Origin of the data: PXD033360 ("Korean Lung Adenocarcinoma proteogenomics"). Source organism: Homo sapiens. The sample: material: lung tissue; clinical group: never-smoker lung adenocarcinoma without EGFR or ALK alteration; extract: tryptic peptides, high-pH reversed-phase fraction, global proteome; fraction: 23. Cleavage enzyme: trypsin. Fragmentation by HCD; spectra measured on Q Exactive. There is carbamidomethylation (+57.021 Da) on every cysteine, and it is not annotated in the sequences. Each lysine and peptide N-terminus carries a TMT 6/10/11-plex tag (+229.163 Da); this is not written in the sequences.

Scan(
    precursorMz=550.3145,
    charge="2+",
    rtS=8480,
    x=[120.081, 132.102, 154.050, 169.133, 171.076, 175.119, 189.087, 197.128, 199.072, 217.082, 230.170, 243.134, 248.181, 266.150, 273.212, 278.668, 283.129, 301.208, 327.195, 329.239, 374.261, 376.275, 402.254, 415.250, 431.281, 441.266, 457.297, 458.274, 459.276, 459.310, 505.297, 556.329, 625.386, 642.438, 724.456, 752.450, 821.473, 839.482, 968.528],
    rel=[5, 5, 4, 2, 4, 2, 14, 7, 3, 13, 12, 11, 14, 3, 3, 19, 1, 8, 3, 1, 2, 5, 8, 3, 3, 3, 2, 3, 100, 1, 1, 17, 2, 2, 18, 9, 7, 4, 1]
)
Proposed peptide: ATGPPVSEL
Match confidence: 99%
Mods: only the fixed ones | Molecular formula: C46[13C]4H83N10[15N]O16 | Calculated mass: 1098.6124 Da | Explained intensity: 77% | Cleavages seen: 7 of 8 | Source protein: Histone H1.5 (H1-5, P16401) | Measured neutral mass: 1098.614 Da | Cleavage: one end was not made by the enzyme
Identified fragments:
132.102,y1
301.208,b1
402.254,b2
459.276,b3
556.329,b4
752.450,b6
839.482,b7
968.528,b8
243.134,y2-H2O
441.266,b3-H2O
821.473,b7-H2O
273.212,a1
374.261,a2
431.281,a3
724.456,a6
169.133,int PV-CO
189.087,int SE-CO
197.128,int PV
199.072,int SE-H2O
217.082,int SE
230.170,intact tag